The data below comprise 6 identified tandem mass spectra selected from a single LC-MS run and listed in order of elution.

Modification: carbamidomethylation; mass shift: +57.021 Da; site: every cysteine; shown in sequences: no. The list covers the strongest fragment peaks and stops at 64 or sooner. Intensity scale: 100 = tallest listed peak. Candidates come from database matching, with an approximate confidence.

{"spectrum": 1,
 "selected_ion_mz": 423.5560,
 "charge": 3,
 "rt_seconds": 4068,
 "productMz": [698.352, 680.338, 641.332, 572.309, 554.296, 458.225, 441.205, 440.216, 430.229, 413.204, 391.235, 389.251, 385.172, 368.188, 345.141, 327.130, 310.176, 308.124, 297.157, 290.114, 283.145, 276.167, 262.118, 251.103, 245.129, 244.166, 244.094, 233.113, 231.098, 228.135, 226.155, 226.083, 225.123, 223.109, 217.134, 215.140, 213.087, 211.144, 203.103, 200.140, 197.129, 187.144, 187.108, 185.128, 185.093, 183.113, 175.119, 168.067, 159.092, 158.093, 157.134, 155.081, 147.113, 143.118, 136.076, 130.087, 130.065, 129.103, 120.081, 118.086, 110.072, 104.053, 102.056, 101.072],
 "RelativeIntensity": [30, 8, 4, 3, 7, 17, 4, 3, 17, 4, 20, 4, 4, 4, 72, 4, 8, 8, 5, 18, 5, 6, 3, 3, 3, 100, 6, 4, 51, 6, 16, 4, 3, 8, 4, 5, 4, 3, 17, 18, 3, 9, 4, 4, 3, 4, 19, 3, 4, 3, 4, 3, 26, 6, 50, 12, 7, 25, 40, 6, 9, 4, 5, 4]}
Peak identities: y1 = 147.113; y2 = 244.166; y3 = 391.235; y4 = 554.296; y5 = 641.332; y6 = 698.352; b2 = 231.098; b3 = 345.141; b4 = 458.225; y1-H2O = 129.103; y1-NH3 = 130.087; y2-H2O = 226.155; y6-H2O = 680.338; b2-H2O = 213.087; b3-H2O = 327.130; b4-H2O = 440.216; a2 = 203.103; a4 = 430.229; internal NL-CO = 200.140; internal FP-CO = 217.134; internal SY-CO = 223.109; internal EN-H2O = 226.083; internal NL = 228.135; internal EN = 244.094; internal FP = 245.129; internal SY = 251.103; internal GSY-H2O = 290.114; internal GSY = 308.124; immonium E = 102.056; immonium F = 120.081; immonium Y = 136.076
Match: TENLLGSYFPK, probability 0.99
PTMs: none | Neutral mass: 1267.646 Da

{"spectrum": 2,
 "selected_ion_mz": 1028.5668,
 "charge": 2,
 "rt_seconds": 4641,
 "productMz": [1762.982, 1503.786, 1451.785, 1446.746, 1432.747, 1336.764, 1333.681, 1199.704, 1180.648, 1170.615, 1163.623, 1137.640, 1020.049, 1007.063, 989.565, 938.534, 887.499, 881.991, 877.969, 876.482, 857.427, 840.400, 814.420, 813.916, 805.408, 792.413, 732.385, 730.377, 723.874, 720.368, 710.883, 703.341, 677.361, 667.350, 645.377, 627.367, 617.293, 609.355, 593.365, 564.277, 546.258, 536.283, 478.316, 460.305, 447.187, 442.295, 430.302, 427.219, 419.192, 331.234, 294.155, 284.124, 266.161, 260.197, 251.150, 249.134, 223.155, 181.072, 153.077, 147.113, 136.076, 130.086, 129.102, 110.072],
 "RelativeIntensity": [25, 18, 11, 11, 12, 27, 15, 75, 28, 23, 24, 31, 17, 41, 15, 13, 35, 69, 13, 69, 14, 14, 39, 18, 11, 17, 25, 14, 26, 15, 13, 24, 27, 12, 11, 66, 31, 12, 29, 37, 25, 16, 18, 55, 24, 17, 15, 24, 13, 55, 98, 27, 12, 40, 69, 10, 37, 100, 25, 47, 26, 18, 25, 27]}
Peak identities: y1 = 147.113; y2 = 260.197; y3 = 331.234; y4 = 430.302; y5 = 593.365; y8 = 876.482; y9 = 989.565; y11 = 1199.704; y12 = 1336.764; y13 = 1451.785; y16 = 1762.982; y16(2+) = 881.991; y17(2+) = 938.534; b1 = 181.072; b2 = 294.155; b6 = 720.368; b7 = 857.427; b10 = 1180.648; b13(2+) = 732.385; b14(2+) = 813.916; y1-H2O = 129.102; y1-NH3 = 130.086; a1 = 153.077; a2 = 266.161; prec-NH3(2+) = 1020.049; internal PAD = 284.124; internal PTLD = 427.219; internal PADY = 447.187; internal PADYV = 546.258; internal PTLDH = 564.277; internal PADYVA = 617.293; immonium H = 110.072; immonium Y = 136.076
Match: (+43.01)-HLPTLDHPIIPADYVAIK, probability 0.99
PTMs: carbamylation on the N-terminus | Neutral mass: 2055.119 Da

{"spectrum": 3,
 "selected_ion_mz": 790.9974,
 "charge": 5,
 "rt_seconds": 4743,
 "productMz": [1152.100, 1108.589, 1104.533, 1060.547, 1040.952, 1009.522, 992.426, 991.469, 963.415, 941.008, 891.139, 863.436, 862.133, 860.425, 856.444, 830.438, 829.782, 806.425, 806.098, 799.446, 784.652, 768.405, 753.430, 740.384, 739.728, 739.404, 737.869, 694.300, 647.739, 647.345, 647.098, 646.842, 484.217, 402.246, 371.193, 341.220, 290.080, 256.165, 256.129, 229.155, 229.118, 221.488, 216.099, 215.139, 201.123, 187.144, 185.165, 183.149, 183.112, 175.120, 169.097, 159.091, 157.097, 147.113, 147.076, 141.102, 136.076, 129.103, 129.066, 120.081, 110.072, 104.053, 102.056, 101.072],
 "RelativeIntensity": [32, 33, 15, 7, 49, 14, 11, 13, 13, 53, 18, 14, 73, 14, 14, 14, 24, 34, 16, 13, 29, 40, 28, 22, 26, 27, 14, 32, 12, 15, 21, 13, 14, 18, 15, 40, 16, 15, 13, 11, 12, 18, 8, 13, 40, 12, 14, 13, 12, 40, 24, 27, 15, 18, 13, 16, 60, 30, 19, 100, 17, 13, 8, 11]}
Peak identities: y1 = 175.120; y3 = 402.246; y14(2+) = 799.446; y17(2+) = 941.008; y18(2+) = 1009.522; y20(2+) = 1108.589; y20(3+) = 739.404; y21(2+) = 1152.100; y21(3+) = 768.405; y22(3+) = 806.098; y23(3+) = 829.782; y24(3+) = 862.133; y25(3+) = 891.139; b2 = 229.118; a1 = 102.056; a2 = 201.123; internal PA-CO = 141.102; internal PA = 169.097; internal SQ = 216.099; internal SPA = 256.129; immonium Q = 101.072; immonium H = 110.072; immonium F = 120.081; immonium W = 159.091; y22(3+) M+1 = 806.425
Match: EVDWSQNTATFSPAISPTHPGEGLVLRPLCTADLNR with an M+1 precursor, probability 0.90
PTMs: only the fixed ones | Neutral mass: 3949.951 Da (M+1 peak)

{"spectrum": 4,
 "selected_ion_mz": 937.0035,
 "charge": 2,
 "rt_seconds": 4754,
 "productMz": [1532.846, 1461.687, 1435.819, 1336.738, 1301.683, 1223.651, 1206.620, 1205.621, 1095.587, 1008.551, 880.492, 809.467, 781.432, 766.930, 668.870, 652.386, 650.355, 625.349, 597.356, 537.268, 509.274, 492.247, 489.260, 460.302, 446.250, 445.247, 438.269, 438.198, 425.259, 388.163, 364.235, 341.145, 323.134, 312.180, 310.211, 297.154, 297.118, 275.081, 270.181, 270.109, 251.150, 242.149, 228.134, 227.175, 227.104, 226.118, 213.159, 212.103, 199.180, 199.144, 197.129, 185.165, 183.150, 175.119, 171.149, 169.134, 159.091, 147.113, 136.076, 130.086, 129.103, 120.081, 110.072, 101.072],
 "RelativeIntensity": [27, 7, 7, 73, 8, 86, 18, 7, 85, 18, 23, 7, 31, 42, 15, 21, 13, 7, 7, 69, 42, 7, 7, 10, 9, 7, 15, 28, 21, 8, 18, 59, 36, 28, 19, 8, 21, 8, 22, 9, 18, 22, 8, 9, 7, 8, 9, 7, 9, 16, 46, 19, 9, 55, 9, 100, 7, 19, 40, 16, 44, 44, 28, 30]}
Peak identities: y1 = 175.119; y2 = 312.180; y3 = 425.259; y5 = 652.386; y6 = 781.432; y7 = 880.492; y8 = 1008.551; y9 = 1095.587; y10 = 1223.651; y11 = 1336.738; y11(2+) = 668.870; y12 = 1435.819; y13 = 1532.846; y13(2+) = 766.930; b3 = 341.145; b4 = 438.198; b5 = 537.268; b6 = 650.355; y10-H2O = 1205.621; y10-NH3 = 1206.620; b3-H2O = 323.134; a5 = 509.274; internal PV-CO = 169.134; internal VL-CO = 185.165; internal PV = 197.129; internal LL-CO = 199.180; internal VL = 213.159; internal QP = 226.118; internal LL = 227.175; internal QV = 228.134; internal LQ = 242.149; internal LH = 251.150; internal PVL = 310.211; internal LLH = 364.235; internal QPVL = 438.269; immonium Q = 101.072; immonium H = 110.072
Match: (-17.03)-QTQPVLQSQVENLLHR, probability 0.99
PTMs: cyclisation to pyroglutamate on the N-terminus | Neutral mass: 1871.992 Da

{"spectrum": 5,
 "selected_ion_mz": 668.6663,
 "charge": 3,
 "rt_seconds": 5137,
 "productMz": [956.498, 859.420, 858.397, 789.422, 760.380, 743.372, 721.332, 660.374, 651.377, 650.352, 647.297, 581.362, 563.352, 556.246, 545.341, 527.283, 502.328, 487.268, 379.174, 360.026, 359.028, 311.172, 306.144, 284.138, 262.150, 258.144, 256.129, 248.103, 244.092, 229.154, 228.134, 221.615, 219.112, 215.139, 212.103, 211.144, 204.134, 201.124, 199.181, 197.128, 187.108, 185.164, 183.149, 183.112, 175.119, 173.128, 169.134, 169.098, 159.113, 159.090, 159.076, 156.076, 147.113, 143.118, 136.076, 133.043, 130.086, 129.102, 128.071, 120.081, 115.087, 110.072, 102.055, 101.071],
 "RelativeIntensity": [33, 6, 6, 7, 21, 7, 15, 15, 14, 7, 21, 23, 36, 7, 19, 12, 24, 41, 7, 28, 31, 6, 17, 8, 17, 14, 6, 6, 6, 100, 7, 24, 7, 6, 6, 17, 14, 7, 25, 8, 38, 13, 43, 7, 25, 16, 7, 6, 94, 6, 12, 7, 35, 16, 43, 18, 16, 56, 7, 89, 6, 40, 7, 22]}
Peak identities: y1 = 147.113; y2 = 204.134; y4 = 487.268; y5 = 647.297; y6 = 760.380; y8 = 956.498; b2 = 187.108; y1-H2O = 129.102; y1-NH3 = 130.086; b2-H2O = 169.098; b3-H2O = 256.129; a2 = 159.113; internal VSA = 258.144; internal SAF = 306.144; internal NPV = 311.172; immonium F = 120.081; immonium C(cam) = 133.043; immonium W = 159.090
Match: SVSAFAPICNPVLCPWGK with an M+1 precursor, probability 0.85; SVSAFAPICN(+0.98)PVLCPWGK, probability 0.05
PTMs: only the fixed ones | Neutral mass: 2002.977 Da (M+1 peak)

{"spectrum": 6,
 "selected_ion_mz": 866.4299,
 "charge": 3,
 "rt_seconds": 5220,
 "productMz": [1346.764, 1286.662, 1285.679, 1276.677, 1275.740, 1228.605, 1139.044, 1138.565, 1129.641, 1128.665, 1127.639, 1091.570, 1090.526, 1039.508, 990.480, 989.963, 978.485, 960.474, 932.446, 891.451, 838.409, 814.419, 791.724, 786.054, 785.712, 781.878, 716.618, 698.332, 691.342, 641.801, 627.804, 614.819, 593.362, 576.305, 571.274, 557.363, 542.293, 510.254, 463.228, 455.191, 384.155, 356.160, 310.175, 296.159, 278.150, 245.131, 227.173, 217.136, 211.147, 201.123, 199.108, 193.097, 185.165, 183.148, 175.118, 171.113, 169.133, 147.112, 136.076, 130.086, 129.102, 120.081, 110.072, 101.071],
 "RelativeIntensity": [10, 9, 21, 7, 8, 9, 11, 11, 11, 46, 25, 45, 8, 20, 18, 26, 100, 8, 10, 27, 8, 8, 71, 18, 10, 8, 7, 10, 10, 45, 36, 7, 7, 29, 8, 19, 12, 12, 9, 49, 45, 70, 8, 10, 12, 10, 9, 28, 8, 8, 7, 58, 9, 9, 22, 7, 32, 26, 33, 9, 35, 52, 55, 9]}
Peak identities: y1 = 175.118; y4 = 463.228; y5 = 576.305; y6 = 691.342; y8 = 891.451; y9 = 978.485; y10 = 1091.570; y11 = 1228.605; y11(2+) = 614.819; y15(2+) = 781.878; y16(2+) = 838.409; y18(2+) = 932.446; y19(2+) = 989.963; y20(2+) = 1039.508; y22(2+) = 1138.565; y23(3+) = 791.724; y9-H2O = 960.474; internal PPT-H2O = 278.150; internal PPT = 296.159; internal PPTVD = 510.254; immonium Q = 101.071; immonium H = 110.072; immonium Y = 136.076
Match: (-17.03)-QIPPTVDGMLGGYGHISSIDINSSR, probability 0.99
PTMs: cyclisation to pyroglutamate on the N-terminus | Neutral mass: 2596.268 Da

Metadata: Sample organism: Homo sapiens. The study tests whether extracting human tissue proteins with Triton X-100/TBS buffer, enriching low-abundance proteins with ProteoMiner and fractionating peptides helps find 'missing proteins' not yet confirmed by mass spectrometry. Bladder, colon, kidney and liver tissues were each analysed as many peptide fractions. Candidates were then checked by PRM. Digestion of the proteins employed trypsin. Which fragmentation method? HCD.